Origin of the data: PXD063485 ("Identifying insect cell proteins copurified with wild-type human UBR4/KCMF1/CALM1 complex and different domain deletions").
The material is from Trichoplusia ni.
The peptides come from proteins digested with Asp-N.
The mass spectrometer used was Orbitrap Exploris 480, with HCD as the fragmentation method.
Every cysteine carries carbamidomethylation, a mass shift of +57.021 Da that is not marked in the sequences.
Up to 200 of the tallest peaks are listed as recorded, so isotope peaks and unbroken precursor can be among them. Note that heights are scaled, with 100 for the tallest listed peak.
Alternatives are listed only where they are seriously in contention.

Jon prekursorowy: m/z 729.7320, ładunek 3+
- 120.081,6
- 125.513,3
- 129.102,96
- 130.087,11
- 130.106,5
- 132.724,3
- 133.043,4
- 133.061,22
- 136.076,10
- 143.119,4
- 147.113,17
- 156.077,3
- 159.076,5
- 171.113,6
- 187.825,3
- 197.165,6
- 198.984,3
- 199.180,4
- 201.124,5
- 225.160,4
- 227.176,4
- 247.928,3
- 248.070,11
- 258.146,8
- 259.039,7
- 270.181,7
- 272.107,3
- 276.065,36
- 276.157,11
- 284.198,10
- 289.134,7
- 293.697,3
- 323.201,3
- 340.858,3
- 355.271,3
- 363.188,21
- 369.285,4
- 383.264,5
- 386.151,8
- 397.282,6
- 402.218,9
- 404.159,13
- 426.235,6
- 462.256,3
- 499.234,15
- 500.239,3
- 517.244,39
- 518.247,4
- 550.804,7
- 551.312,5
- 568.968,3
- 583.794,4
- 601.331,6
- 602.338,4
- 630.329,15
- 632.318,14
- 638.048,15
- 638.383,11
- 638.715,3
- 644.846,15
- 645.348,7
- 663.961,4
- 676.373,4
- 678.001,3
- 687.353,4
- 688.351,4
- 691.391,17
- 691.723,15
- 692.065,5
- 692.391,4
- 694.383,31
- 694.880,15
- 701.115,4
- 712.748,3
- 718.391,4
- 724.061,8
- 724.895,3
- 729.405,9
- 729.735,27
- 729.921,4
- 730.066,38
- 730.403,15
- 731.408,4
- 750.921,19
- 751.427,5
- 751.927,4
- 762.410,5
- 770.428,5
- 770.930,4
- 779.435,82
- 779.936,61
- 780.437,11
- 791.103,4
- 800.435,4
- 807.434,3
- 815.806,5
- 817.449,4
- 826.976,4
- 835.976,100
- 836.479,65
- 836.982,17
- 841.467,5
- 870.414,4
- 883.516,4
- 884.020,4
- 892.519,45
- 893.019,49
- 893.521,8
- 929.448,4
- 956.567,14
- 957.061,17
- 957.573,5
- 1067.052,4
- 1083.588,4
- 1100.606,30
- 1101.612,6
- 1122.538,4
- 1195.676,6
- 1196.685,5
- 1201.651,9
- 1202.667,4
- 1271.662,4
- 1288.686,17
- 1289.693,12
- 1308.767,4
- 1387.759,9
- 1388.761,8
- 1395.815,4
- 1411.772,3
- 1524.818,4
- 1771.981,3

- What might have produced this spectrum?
  DCKLLGIVSTPVRANTVSEK
Chance of being right: 0.99
Close rivals: nothing close

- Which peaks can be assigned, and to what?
  - 147.113: y1+ +K
- 276.157: y2+ +E
- 363.188: y3+ +S
- 462.256: y4+ +V
- 1100.606: y10+
- 550.804: y10++
- 1201.651: y11+ +T
- 601.331: y11++
- 1288.686: y12+ +S
- 644.846: y12++
- 1387.759: y13+ +V
- 694.383: y13++
- 750.921: y14++ +I
- 779.435: y15++ +G
- 835.976: y16++ +L
- 892.519: y17++ +L
- 956.567: y18++ +K
- 638.048: y18+++
- 691.391: y19+++ +C
- 276.065: b2+ +DC
- 404.159: b3+ +K
- 517.244: b4+ +L
- 630.329: b5+ +L
- 687.353: b6+ +G
- 800.435: b7+ +I
- 129.102: y1-H2O+
- 130.087: y1-NH3+
- 258.146: y2-H2O+
- 1083.588: y10-NH3+
- 1271.662: y12-NH3+
- 770.428: y15-H2O++
- 826.976: y16-H2O++
- 883.516: y17-H2O++
- 386.151: b3-H2O+
- 499.234: b4-H2O+
- 248.070: a2+
- 602.338: a5+
- 724.061: prec-NH3+++
- 729.735: prec+++
- 143.119: int(LG-CO)
- 171.113: int(LG)
- 199.180: int(LL-CO)
- 201.124: int(TV)
- 227.176: int(LL)
- 270.181: int(GIV)
- 284.198: int(LLG)
- 289.134: int(CK)
- 355.271: int(KLL)
- 383.264: int(LGIV)
- 397.282: int(LLGI)
- 402.218: int(CKL)
- 133.043: imm C(cam)
- 130.106: y1-H2O+ 13C
- 500.239: b4-H2O+ 13C
- 518.247: b4+ 13C
- 638.383: y18+++ 13C
- 638.715: y18+++ 13C2
- 645.348: y12++ 13C
- 691.723: y19+++ 13C
- 694.880: y13++ 13C
- 730.066: prec+++ 13C
- 730.403: prec+++ 13C2
- 751.427: y14++ 13C
- 751.927: y14++ 13C2
- 770.930: y15-H2O++ 13C
- 779.936: y15++ 13C
- 780.437: y15++ 13C2
- 836.479: y16++ 13C
- 836.982: y16++ 13C2
- 884.020: y17-H2O++ 13C
- 893.019: y17++ 13C
- 893.521: y17++ 13C2
- 957.061: y18++ 13C
- 1101.612: y10+ 13C
- 1289.693: y12+ 13C
- 1388.761: y13+ 13C